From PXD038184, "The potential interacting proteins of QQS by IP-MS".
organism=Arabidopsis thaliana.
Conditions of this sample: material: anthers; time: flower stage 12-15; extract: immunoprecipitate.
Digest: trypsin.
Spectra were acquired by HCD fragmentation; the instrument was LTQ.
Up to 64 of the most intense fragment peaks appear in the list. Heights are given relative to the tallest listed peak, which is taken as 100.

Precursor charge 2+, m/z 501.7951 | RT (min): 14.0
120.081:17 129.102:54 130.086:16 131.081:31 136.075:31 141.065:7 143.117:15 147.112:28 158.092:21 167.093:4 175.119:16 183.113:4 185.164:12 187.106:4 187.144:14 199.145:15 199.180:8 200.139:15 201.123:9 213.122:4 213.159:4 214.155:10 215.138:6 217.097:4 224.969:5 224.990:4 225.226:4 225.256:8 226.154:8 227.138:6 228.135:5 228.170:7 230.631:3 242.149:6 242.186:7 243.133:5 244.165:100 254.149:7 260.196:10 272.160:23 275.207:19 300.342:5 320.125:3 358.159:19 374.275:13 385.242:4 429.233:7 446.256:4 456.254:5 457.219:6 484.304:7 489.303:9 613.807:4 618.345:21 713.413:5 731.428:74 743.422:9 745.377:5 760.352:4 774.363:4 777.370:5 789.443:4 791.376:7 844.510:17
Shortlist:
* (+57.02)-TLLEDVKK (0.85)
Formula: C44H79N11O15
Monoisotopic mass: 1001.5757 Da
Explained intensity: 56%
Neutral mass: 1001.576 Da
Stretches of unproven order: none
Matched peaks: 244.165 -> a2 | 731.428 -> y6 | 129.102 -> y1-H2O | 131.081 -> a1 | 147.112 -> y1 | 272.160 -> b2 | 618.345 -> y5 | 358.159 -> int LED | 275.207 -> y2 | 844.510 -> y7 | 130.086 -> y1-NH3 | 374.275 -> y3 | 489.303 -> y4 | 228.170 -> int VK | 254.149 -> b2-H2O | 215.138 -> int LE-CO | 713.413 -> y6-H2O | 243.133 -> int LE | 385.242 -> b3